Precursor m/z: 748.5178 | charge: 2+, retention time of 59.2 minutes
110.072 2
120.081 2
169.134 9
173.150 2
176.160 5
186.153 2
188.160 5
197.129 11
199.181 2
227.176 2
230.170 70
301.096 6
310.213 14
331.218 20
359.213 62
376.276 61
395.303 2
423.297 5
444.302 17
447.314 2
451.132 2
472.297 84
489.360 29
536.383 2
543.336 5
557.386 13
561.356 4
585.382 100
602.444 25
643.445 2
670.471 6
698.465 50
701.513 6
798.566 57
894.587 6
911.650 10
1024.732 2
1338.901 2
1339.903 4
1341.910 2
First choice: [+229.1629]-ELLLPVLIK[+229.1629] 0.99
Modified residues: a TMT 6/10/11-plex tag on the N-terminus and a TMT 6/10/11-plex tag on K9
Calculated mass: 1495.0155 Da
Precursor error: +3.7 ppm
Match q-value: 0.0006
Source protein: Titin (Ttn, A2ASS6)
Residues: 28249-28257
Organism: Mus musculus
Observed mass: 1495.021 Da
Order taken from the database: none
Identified fragments:
110.072 2 unknown
120.081 2 unknown
169.134 9 internal-PV-CO
173.150 2 unknown
176.160 5 unknown
186.153 2 unknown
188.160 5 unknown
197.129 11 internal-PV
199.181 2 internal-LL-CO
227.176 2 internal-LL
230.170 70 intact tag
301.096 6 unknown
310.213 14 internal-LPV
331.218 20 a1
359.213 62 b1
376.276 61 y1
395.303 2 unknown
423.297 5 internal-LLPV
444.302 17 a2
447.314 2 unknown
451.132 2 unknown
472.297 84 b2
489.360 29 y2
536.383 2 unknown
543.336 5 unknown
557.386 13 a3
561.356 4 unknown
585.382 100 b3
602.444 25 y3
643.445 2 unknown
670.471 6 a4
698.465 50 b4
701.513 6 y4
798.566 57 y5
894.587 6 b6
911.650 10 y6
1024.732 2 y7
1338.901 2 unknown
1339.903 4 unknown
1341.910 2 unknown

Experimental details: The sample material stems from Mus musculus. Conditions of this sample: strain: C57BL/6 background; material: tibialis anterior muscle; health: mixed: healthy and Duchenne muscular dystrophy models; time: 16 weeks of age; multiplexed genotypes: wild type, mdx, mdx52 (3 mice each); fraction: IEF fraction 72. Digestion of the proteins employed trypsin. Note that the data were acquired on Q Exactive with HCD fragmentation.